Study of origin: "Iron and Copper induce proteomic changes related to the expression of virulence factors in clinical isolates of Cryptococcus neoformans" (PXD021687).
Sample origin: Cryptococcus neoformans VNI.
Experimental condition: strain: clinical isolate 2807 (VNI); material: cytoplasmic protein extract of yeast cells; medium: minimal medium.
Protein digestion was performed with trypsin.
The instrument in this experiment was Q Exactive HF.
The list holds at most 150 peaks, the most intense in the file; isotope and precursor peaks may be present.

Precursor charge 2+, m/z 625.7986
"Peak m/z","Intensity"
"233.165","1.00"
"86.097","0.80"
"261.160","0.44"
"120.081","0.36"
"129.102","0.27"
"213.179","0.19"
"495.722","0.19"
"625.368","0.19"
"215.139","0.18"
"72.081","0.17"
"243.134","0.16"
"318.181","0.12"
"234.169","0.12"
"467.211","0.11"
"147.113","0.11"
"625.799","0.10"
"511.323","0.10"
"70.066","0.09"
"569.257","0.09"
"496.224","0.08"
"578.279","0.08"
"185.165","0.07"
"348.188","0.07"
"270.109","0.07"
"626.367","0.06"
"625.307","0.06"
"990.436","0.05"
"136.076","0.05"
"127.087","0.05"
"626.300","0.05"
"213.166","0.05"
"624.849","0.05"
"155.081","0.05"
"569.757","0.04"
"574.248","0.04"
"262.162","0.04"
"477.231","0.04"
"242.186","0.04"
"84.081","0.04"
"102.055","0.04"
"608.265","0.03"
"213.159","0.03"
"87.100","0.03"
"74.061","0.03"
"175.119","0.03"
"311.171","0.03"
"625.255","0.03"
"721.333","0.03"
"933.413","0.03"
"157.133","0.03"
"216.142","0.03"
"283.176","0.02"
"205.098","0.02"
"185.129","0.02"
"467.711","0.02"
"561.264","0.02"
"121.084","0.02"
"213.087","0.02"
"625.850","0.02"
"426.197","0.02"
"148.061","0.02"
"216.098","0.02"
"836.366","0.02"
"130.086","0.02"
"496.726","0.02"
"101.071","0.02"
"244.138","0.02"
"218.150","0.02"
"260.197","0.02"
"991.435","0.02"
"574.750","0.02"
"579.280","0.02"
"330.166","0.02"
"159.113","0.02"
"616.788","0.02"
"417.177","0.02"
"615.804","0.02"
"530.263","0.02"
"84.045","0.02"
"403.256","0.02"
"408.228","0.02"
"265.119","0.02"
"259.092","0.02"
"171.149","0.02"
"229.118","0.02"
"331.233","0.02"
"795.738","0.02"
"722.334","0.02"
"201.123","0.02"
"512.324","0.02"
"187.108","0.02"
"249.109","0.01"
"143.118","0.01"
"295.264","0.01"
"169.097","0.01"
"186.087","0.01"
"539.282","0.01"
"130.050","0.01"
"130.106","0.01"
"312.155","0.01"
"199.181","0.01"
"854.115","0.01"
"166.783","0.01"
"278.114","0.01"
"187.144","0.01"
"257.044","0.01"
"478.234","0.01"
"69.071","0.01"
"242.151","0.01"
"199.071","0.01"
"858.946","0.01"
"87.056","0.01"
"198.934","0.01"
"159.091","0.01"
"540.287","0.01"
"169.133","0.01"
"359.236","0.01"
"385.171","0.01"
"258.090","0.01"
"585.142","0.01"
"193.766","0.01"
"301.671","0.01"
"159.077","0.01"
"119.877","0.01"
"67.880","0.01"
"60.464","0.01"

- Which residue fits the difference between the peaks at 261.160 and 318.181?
  Subtraction gives 57.021, which matches the residue mass of glycine (G) (57.021).

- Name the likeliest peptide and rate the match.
  LFGPDE[Methyl]TESNK
Chance of being right: 0.90

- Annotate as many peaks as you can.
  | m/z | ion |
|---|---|
| 147.113 | y1 +K |
| 348.188 | y3 +SN |
| 477.231 | y4 +E |
| 578.279 | y5 +T |
| 721.333 | y6 +E[Methyl] |
| 836.366 | y7 +D |
| 933.413 | y8 +P |
| 467.211 | y8^2+ |
| 495.722 | y9^2+ +G |
| 569.257 | y10^2+ +F |
| 261.160 | b2 +LF |
| 318.181 | b3 +G |
| 530.263 | b5 +PD |
| 990.436 | b9 |
| 129.102 | y1-H2O |
| 130.086 | y1-NH3 |
| 233.165 | a2 |
| 616.788 | precursor-H2O^2+ |
| 625.799 | precursor^2+ |
| 127.087 | int(GP-CO) |
| 155.081 | int(GP) |
| 205.098 | int(FG) |
| 213.087 | int(PD) |
| 259.092 | int(DE[Methyl]) |
| 270.109 | int(GPD) |
| 417.177 | int(FGPD) |
| 70.066 | P immonium |
| 74.061 | T immonium |
| 84.045 | E-H2O immonium |
| 84.081 | K-NH3 immonium |
| 86.097 | L/I immonium |
| 87.056 | N immonium |
| 102.055 | E immonium |
| 120.081 | F immonium |
| 87.100 | L/I immonium isotope |
| 121.084 | F immonium isotope |
| 130.106 | y1-H2O isotope |
| 234.169 | a2 isotope |
| 262.162 | b2 isotope |
| 467.711 | y8^2+ isotope |
| 478.234 | y4 isotope |
| 496.224 | y9^2+ isotope |
| 496.726 | y9^2+ 2nd isotope |
| 569.757 | y10^2+ isotope |
| 579.280 | y5 isotope |
| 626.300 | precursor^2+ isotope |
| 722.334 | y6 isotope |
| 991.435 | b9 isotope |

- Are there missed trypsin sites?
  Missed cleavages: none.

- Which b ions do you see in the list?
  b2, b3, b5 and b9.